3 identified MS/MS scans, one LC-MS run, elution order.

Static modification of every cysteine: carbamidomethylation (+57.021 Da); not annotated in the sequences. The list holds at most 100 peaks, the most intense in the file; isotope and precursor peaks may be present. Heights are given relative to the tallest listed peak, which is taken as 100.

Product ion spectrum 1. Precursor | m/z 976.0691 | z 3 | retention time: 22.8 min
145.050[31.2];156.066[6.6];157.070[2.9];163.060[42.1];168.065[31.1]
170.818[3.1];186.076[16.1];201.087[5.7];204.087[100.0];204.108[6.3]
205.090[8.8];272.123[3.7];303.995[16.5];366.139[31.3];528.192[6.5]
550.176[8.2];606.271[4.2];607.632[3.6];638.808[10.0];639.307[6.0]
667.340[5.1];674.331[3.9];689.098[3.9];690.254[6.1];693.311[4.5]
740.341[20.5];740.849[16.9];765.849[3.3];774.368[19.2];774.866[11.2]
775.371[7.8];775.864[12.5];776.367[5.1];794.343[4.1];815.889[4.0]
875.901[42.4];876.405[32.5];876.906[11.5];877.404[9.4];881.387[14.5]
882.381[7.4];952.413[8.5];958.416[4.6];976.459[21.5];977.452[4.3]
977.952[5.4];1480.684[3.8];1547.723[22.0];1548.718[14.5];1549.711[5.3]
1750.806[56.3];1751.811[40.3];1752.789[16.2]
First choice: AEAPLN[+1378.4757]ASTSDQSEK, 0.90
Observed mass: 2925.185 Da
Peaks accounted for:
606.271: y(5)
693.311: y(6)
794.343: y(7)
881.387: y(8)
952.413: y(9)
638.808: y(12)++
674.331: y(13)++
201.087: b(2)
272.123: b(3)
667.340: b(7)
168.065: HexNAc-2H2O
186.076: HexNAc-H2O
204.087: HexNAc
366.139: HexHexNAc
528.192: Hex2HexNAc
774.368: Y0++
875.901: Y1++
1547.723: Y0
1750.806: Y1
205.090: HexNAc isotope
639.307: y(12)++ isotope
774.866: Y0++ isotope
775.371: Y0++ 2nd isotope
876.405: Y1++ isotope
876.906: Y1++ 2nd isotope
877.404: Y1++ 3rd isotope
1548.718: Y0 isotope
1549.711: Y0 2nd isotope
1751.811: Y1 isotope

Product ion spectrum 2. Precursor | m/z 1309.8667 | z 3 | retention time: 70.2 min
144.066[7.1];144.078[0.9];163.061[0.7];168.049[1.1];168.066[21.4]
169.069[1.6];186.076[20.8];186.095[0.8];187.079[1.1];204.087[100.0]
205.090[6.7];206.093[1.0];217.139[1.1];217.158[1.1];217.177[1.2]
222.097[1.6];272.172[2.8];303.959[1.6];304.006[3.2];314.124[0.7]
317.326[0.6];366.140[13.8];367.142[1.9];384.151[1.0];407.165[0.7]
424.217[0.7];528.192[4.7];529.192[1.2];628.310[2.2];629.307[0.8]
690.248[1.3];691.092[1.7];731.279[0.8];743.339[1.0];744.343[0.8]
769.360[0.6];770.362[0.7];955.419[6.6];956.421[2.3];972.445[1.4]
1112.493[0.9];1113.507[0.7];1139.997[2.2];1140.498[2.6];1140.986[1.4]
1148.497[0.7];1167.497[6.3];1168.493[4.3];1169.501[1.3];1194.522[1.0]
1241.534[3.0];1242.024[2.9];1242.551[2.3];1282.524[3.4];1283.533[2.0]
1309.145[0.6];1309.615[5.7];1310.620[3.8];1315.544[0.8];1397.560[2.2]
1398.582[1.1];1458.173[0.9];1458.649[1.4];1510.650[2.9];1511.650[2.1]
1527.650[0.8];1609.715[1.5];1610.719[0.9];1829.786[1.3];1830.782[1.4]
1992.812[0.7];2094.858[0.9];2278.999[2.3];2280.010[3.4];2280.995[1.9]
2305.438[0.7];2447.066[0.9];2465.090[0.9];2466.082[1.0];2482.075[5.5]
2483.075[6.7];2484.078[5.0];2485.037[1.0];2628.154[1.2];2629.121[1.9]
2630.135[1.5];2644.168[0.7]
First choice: NATYGYVLDDPDPDDGFNYK carrying about 1648 Da of N-glycan of unsettled composition, taking the precursor as the M+1 isotope peak, 0.90
Observed mass: 3926.578 Da
Peaks accounted for:
628.310: y(5)
743.339: y(6)
955.419: y(8)
1167.497: y(10)
1282.524: y(11)
1397.560: y(12)
1510.650: y(13)
1609.715: y(14)
1829.786: y(16)
144.066: HexNAc fragment
168.066: HexNAc-2H2O
186.076: HexNAc-H2O
204.087: HexNAc
366.140: HexHexNAc
528.192: Hex2HexNAc
1139.997: Y0++
1241.534: Y1++
2278.999: Y0
2482.075: Y1
2628.154: Y1+Fuc
169.069: HexNAc-2H2O isotope
187.079: HexNAc-H2O isotope
205.090: HexNAc isotope
206.093: HexNAc 2nd isotope
367.142: HexHexNAc isotope
529.192: Hex2HexNAc isotope
744.343: y(6) isotope
956.421: y(8) isotope
1140.498: Y0++ isotope
1168.493: y(10) isotope
1169.501: y(10) 2nd isotope
1242.024: Y1++ isotope
1283.533: y(11) isotope
1511.650: y(13) isotope
1610.719: y(14) isotope
1830.782: y(16) isotope
2280.010: Y0 isotope
2280.995: Y0 2nd isotope
2483.075: Y1 isotope
2484.078: Y1 2nd isotope

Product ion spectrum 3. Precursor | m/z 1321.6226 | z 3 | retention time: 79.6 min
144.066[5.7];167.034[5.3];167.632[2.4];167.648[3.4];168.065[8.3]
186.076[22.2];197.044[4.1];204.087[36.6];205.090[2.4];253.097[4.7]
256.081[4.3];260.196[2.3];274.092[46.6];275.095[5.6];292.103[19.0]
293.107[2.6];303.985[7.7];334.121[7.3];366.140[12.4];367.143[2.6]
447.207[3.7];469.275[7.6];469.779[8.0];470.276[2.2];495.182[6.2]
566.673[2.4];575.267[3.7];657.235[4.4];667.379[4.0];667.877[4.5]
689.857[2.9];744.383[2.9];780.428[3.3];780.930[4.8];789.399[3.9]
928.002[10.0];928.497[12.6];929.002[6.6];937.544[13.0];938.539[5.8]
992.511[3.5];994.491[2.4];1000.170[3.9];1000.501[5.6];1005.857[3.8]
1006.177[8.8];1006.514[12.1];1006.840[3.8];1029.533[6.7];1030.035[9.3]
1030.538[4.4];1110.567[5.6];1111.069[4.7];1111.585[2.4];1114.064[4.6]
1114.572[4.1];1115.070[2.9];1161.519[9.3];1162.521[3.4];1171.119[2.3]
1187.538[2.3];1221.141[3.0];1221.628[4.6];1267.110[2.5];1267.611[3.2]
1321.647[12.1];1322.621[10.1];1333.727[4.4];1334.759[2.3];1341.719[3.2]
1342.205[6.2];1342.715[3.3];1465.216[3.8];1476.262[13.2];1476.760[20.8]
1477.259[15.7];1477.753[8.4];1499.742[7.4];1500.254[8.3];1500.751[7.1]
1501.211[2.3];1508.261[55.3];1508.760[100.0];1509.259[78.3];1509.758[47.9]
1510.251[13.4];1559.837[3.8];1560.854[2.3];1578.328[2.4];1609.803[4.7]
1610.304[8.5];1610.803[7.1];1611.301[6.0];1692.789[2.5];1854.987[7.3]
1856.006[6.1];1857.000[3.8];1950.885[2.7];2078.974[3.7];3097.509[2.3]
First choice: WM[+15.9949]LQTLNEEPPTPEPAVEPPRTPELK, carrying O-linked sugar of composition HexNAc1Hex1NeuAc2 (+947.323 Da) at an undetermined site, 0.90
Observed mass: 3961.846 Da
Peaks accounted for:
260.196: y(2)
937.544: y(8)
469.275: y(8)++
1333.727: y(12)
667.379: y(12)++
1559.837: y(14)
780.428: y(14)++
1854.987: y(17)
928.002: y(17)++
992.511: y(18)++
1114.064: y(20)++
1221.141: y(22)++
1341.719: y(24)++
334.121: b(2)
447.207: b(3)
575.267: b(4)
789.399: b(6)
1161.519: b(9)
2078.974: b(18)
144.066: HexNAc fragment
168.065: HexNAc-2H2O
186.076: HexNAc-H2O
204.087: HexNAc
274.092: NeuAc-H2O
292.103: NeuAc
366.140: HexHexNAc
657.235: HexHexNAcNeuAc
1005.857: Y0+++
1508.261: Y0++
1609.803: Y1++
205.090: HexNAc isotope
275.095: NeuAc-H2O isotope
293.107: NeuAc isotope
367.143: HexHexNAc isotope
469.779: y(8)++ isotope
470.276: y(8)++ 2nd isotope
667.877: y(12)++ isotope
780.930: y(14)++ isotope
928.497: y(17)++ isotope
929.002: y(17)++ 2nd isotope
938.539: y(8) isotope
1114.572: y(20)++ isotope
1115.070: y(20)++ 2nd isotope
1162.521: b(9) isotope
1508.760: Y0++ isotope
1509.259: Y0++ 2nd isotope
1509.758: Y0++ 3rd isotope
1560.854: y(14) isotope
1610.304: Y1++ isotope
1610.803: Y1++ 2nd isotope
1611.301: Y1++ 3rd isotope

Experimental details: The sample analysed here came from Bos taurus. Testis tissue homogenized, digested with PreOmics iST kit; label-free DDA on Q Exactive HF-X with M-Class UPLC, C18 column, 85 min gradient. Conditions of this sample: material: testes parenchyma. The protease used was trypsin. Spectra were acquired by HCD fragmentation.